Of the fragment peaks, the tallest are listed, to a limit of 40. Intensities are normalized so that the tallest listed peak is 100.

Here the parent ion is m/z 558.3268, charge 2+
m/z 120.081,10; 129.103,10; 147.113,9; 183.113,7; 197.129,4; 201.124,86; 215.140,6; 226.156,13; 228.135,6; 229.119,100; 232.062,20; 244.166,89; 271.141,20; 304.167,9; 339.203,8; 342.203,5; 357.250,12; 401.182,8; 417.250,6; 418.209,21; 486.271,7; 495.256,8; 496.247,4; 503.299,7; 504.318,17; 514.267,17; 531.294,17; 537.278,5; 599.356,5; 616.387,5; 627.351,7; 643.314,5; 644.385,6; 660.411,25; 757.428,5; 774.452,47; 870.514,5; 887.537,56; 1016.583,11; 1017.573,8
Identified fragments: y1 +K = 147.11 | y2 +P = 244.17 | y3 +I = 357.25 | y4 +F = 504.32 | y6 +GV = 660.41 | y7 +N = 774.45 | y8 +I = 887.54 | y9 +E = 1016.58 | b2 +VE = 229.12 | b3 +I = 342.20 | y1-H2O = 129.10 | y2-H2O = 226.16 | y7-NH3 = 757.43 | y8-NH3 = 870.51 | b5-H2O = 495.26 | a2 = 201.12 | int(IN) = 228.14 | int(NGV) = 271.14 | int(GVF) = 304.17 | int(GVFI) = 417.25 | int(NGVF) = 418.21 | imm. F = 120.08
Call: VEINGVFIPK - confident
Modified residues: none; Molecular formula: C53H86N12O14; Mass error: +0.4 ppm; Intensity explained: 80%; Bond coverage: 8 of 9; Precursor neutral mass: 1114.639 Da; Order not fixed by the main ion series: G5-V6

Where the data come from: Taxonomy: Homo sapiens. Fragmentation method: HCD.